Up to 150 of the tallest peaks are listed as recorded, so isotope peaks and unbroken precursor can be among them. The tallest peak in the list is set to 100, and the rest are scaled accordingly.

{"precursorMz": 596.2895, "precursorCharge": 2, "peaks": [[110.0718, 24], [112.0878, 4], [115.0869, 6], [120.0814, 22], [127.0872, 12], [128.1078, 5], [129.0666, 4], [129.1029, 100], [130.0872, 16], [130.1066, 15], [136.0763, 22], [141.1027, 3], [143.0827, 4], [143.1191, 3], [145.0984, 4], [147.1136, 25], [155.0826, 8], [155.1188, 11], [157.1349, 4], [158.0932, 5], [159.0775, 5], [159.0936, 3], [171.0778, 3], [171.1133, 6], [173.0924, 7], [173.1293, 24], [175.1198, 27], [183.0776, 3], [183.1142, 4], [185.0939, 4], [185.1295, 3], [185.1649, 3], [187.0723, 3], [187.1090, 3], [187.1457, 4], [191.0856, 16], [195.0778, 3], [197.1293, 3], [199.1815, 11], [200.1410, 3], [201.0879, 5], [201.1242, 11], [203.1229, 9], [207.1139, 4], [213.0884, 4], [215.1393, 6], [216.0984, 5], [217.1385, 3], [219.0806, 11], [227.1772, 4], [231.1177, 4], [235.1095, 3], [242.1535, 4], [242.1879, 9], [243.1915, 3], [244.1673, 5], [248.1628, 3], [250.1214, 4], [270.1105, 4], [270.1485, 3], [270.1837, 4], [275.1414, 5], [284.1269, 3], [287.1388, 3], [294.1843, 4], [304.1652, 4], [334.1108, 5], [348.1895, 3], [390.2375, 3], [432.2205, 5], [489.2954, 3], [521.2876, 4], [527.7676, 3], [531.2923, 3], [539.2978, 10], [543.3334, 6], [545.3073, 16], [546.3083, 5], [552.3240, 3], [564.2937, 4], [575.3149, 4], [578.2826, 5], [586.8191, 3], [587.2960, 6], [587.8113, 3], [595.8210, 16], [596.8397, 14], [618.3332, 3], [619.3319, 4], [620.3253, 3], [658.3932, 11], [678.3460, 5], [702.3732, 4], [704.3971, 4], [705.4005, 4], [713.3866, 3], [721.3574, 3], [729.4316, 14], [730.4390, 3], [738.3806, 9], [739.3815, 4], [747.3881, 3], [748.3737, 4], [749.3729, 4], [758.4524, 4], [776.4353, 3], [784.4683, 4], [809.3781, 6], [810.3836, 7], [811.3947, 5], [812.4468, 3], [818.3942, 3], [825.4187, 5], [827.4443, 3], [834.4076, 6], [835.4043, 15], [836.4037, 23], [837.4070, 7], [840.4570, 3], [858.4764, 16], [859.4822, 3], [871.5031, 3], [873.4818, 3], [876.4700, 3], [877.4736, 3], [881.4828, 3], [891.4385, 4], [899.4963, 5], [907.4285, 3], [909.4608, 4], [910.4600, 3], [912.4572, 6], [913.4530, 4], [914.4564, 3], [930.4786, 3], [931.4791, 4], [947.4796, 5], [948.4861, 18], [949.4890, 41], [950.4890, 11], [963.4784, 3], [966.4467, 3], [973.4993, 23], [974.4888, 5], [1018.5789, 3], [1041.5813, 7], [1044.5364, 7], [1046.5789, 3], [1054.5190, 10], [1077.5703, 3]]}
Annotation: y1 = 175.1198, y2 = 304.1652, y3 = 432.2205, y4 = 545.3073, y5 = 658.3932, y6 = 729.4316, y7 = 858.4764, y8 = 973.4993, y9 = 1044.5364, b2 = 219.0806, b3 = 334.1108, y1-17 = 158.0932, y2-17 = 287.1388, y7-18 = 840.4570, b2-64 = 155.0826, b3-64 = 270.1105, a2 = 191.0856, precursor-64^2 = 564.2937, imm R-17 = 112.0878, y4 isotope = 546.3083, y6 isotope = 730.4390, y7 isotope = 859.4822
Assignment: M[+15.9949]ADEAILQER [confident, 99%]
Modifications: oxidation on M1
Chemical formula: C48H82N14O19S
Calculated monoisotopic mass: 1190.5601 Da
Matched intensity: 18%
Bonds covered: 9 of 9
From protein: Nuclear receptor coactivator 5 (NCOA5, Q9HCD5)
Position in protein: 316-325
Species: Homo sapiens
Neutral mass: 1190.564 Da
Order taken from the database: none

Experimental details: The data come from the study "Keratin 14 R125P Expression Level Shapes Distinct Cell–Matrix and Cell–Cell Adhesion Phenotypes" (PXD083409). Organism of origin: Homo sapiens. Recorded for this sample: material: integrin adhesion complexes from keratinocytes; time: 72 h culture; extract: DTBP-crosslinked integrin adhesion complex isolation, in-gel trypsin digestion. Protein digestion was performed with trypsin. Instrument for these spectra: Q Exactive HF.